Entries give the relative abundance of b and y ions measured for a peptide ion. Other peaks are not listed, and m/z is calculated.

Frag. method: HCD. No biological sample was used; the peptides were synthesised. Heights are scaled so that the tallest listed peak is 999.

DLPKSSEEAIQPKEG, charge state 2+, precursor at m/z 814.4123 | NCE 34
229.118 80 b2
326.171 20 b3
333.177 200 y3
430.230 999 y4
454.266 10 b4
558.288 100 y5
628.330 20 b6
651.830 60 y12++
671.372 30 y6
700.357 420 y13++
742.409 50 y7
756.899 30 y14++
757.373 40 b7
776.896 30 b14++
871.452 40 y8
886.415 30 b8
957.452 80 b9
1000.495 20 y9
1070.536 60 b10
1087.527 80 y10
1174.559 170 y11
1198.595 90 b11
1302.654 40 y12
1399.706 30 y13

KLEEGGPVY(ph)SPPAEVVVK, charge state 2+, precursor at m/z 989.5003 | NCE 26
147.113 160 y1
242.186 30 b2
246.181 360 y2
345.250 340 y3
371.229 150 b3
444.318 270 y4
500.271 270 b4
557.293 130 b5
573.361 110 y5
614.314 310 b6
619.279 30 b11++
667.805 30 b12++
682.847 110 y12++
703.324 90 b13++
711.367 30 b7
739.868 20 y14++
741.451 90 y7
767.845 669 b14++
804.389 70 y15++
810.436 200 b8
817.379 999 b15++
838.503 699 y8
866.913 629 b16++
868.911 180 y16++
916.448 290 b17++
925.535 360 y9
1053.465 340 b9
1140.497 549 b10
1168.565 250 y10
1237.550 30 b11
1364.686 340 y12
1405.640 70 b13
1421.708 150 y13
1478.729 240 y14
1534.682 170 b14
1607.772 80 y15
1633.751 200 b15
1732.819 180 b16
1831.888 40 b17

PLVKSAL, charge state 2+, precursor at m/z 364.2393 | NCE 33
132.102 629 y1
203.139 130 y2
211.144 699 b2
259.171 20 y5++
263.173 50 b5++
290.171 80 y3
298.692 90 b6++
310.213 180 b3
418.266 999 y4
438.307 30 b4
517.334 679 y5
525.340 70 b5
596.377 40 b6
630.419 290 y6

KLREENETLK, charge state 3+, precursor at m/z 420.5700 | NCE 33
147.113 999 y1
242.186 60 b2
260.197 180 y2
328.690 40 b5++
361.245 140 y3
367.190 40 y6++
450.233 200 b7++
500.757 140 b8++
509.762 120 y8++
557.299 160 b9++
566.304 939 y9++
656.373 60 b5
770.416 60 b6
862.415 80 y7
899.458 120 b7
1000.506 60 b8

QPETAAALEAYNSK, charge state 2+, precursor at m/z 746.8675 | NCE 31
147.113 140 y1
226.119 60 b2
234.145 320 y2
348.188 490 y3
355.161 100 b3
511.251 410 y4
582.288 579 y5
682.838 60 y13++
711.331 440 y6
824.415 569 y7
895.452 779 y8
966.489 999 y9
1037.526 460 y10
1138.574 200 y11
1267.616 180 y12

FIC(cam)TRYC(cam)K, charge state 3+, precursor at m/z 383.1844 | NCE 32
147.113 310 y1
261.160 30 b2
307.143 170 y2
364.181 70 y5++
444.197 999 y6++
470.207 80 y3
500.739 220 y7++
626.308 100 y4
727.356 390 y5
887.386 529 y6